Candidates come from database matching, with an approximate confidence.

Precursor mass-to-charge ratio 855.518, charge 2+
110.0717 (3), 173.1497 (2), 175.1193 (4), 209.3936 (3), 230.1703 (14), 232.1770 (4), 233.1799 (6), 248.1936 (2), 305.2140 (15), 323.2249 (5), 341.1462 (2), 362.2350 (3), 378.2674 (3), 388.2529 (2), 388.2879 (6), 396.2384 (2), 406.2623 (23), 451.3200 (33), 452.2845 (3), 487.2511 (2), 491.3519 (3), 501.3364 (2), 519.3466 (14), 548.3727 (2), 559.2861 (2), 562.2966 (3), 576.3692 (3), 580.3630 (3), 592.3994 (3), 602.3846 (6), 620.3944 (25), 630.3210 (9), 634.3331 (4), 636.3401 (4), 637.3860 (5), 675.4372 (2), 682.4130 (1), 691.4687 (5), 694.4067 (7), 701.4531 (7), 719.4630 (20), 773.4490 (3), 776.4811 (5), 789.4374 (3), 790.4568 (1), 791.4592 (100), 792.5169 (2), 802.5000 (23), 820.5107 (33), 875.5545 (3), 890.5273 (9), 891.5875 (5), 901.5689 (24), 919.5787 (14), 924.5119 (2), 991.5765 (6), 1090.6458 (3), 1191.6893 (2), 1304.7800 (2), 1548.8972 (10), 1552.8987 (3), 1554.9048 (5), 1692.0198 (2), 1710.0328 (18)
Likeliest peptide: [TMTpro]-TLTVTVPGGEK[TMTpro] - high
Elemental formula: C64[13C]14H134N14[15N]4O23
Monoisotopic mass: 1709.0220 Da
Share of listed intensity explained: 77%
Protein match: Isoform 3 of Titin (TTN, Q8WZ42-3)
Precursor neutral mass: 1709.021 Da
Peptide ends: one end was not made by the enzyme
Stretches of unproven order: none
Fragment annotation:
| m/z | ion |
|---|---|
| 791.4592 | y5 |
| 820.5107 | b5 |
| 451.3200 | y1 |
| 620.3944 | b3 |
| 901.5689 | b6-18 |
| 802.5000 | b5-18 |
| 406.2623 | b1 |
| 719.4630 | b4 |
| 1710.0328 | parent |
| 305.2140 | tag ion |
| 919.5787 | b6 |
| 519.3466 | b2 |
| 890.5273 | y6 |
| 701.4531 | b4-18 |
| 694.4067 | y4 |
| 991.5765 | y7 |
| 602.3846 | b3-18 |
| 637.3860 | y3 |
| 691.4687 | a4 |
| 891.5875 | a6 |
| 580.3630 | y2 |
| 1090.6458 | y8 |
| 592.3994 | a3 |
| 773.4490 | y5-18 |
| 491.3519 | a2 |
| 378.2674 | a1 |
| 1191.6893 | y9 |
| 501.3364 | b2-18 |
| 341.1462 | int PGGE |
| 792.5169 | a5 |
| 1304.7800 | y10 |

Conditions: The biological material was derived from Homo sapiens. Proteolytic enzyme: trypsin. Instrument = Q Exactive HF-X. The software merged each recognised isotope cluster into one peak at charge 1.